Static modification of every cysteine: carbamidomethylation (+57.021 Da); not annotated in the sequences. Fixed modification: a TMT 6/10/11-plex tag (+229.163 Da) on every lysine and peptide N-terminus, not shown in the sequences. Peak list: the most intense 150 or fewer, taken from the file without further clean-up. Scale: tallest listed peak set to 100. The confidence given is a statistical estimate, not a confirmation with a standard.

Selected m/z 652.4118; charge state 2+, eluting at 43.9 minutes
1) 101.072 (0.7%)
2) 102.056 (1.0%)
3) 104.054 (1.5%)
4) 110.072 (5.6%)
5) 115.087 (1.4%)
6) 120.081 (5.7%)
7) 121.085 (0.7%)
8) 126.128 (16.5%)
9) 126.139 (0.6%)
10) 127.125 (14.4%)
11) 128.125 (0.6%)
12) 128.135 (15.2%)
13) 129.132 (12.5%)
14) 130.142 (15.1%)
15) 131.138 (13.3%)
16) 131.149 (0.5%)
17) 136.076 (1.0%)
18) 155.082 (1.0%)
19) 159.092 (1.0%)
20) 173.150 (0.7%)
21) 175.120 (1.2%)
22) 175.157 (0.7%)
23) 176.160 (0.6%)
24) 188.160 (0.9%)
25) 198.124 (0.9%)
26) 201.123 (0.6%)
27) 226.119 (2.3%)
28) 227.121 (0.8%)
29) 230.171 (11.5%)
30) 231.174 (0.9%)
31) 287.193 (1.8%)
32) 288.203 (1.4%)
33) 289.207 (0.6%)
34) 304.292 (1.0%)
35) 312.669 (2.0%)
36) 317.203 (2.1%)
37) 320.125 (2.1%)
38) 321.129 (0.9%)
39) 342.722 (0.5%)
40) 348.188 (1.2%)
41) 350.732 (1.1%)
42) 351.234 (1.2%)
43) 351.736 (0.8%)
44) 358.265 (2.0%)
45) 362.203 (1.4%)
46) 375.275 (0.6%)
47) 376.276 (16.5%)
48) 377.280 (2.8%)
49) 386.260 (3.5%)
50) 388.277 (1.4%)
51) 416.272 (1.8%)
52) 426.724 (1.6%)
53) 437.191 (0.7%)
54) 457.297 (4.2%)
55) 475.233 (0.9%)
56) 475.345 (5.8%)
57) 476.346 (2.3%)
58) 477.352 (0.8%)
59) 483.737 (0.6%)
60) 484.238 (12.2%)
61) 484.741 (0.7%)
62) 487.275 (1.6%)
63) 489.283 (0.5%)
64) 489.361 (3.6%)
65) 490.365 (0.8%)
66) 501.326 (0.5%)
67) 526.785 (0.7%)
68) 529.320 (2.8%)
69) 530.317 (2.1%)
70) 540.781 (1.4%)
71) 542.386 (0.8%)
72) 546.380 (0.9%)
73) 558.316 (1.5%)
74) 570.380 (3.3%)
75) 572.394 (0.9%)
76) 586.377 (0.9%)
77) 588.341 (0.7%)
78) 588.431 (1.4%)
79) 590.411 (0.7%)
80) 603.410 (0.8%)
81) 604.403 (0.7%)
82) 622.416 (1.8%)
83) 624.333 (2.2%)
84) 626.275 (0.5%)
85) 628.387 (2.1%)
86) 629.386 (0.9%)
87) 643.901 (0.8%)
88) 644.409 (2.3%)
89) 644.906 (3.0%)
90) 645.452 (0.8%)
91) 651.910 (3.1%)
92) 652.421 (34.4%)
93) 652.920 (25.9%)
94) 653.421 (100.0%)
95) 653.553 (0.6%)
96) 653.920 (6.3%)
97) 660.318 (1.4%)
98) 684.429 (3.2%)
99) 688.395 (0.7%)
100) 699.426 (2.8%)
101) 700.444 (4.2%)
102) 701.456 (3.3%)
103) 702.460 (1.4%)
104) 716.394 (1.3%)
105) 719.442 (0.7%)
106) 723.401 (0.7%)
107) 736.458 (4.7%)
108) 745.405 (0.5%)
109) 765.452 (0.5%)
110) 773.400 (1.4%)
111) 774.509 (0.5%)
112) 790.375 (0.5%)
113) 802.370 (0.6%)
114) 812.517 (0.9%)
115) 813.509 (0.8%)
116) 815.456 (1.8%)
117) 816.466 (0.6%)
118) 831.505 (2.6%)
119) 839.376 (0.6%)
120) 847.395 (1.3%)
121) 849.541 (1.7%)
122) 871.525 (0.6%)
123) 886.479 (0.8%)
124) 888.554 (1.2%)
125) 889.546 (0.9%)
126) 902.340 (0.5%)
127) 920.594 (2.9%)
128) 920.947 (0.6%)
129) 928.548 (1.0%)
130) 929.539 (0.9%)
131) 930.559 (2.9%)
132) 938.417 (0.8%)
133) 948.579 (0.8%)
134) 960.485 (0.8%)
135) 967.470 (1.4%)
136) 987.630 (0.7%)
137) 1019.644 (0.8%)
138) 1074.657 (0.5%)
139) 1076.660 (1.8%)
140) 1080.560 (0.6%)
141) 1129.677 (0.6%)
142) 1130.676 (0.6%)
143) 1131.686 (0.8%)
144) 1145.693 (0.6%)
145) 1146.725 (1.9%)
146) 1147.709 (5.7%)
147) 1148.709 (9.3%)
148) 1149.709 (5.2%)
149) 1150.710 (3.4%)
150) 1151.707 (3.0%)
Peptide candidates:
1. SVNWVIK - 95%
Theoretical neutral mass: 1302.8066 Da
Bond coverage: 6 of 6
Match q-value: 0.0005
Species: Rattus norvegicus
Order taken from the database: none
Annotated peaks: 126.128 (tag reporter); 127.125 (tag reporter); 128.125 (tag reporter); 128.135 (tag reporter); 129.132 (tag reporter); 130.142 (tag reporter); 131.138 (tag reporter); 131.149 (tag reporter); 159.092 (imm(W)); 230.171 (whole tag); 231.174 (whole tag 13C); 317.203 (b1); 358.265 (y1-H2O); 376.276 (y1); 377.280 (y1 13C); 388.277 (a2); 416.272 (b2); 489.361 (y2); 490.365 (y2 13C); 588.431 (y3); 643.901 (parent-NH3++); 688.395 (a4); 716.394 (b4); 774.509 (y4); 815.456 (b5); 816.466 (b5 13C); 871.525 (y5-NH3); 888.554 (y5); 928.548 (b6); 987.630 (y6)

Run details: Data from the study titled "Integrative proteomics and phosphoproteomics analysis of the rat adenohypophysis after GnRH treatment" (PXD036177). The sample under study is from Rattus norvegicus. The study asks how gonadotropin-releasing hormone (GnRH) stimulation changes protein abundance and protein phosphorylation in the rat adenohypophysis, in relation to FSH synthesis and secretion. Male rats received a GnRH analog (gonadorelin) or served as negative controls, three pooled replicates per group. Samples were TMT-labelled, combined, fractionated by high-pH HPLC and analysed for the proteome and an IMAC-enriched phosphoproteome. The sample: material: adenohypophysis; multiplexed conditions: negative control and GnRH (gonadorelin) treated. Enzyme: trypsin. Setup: Q Exactive HF, HCD.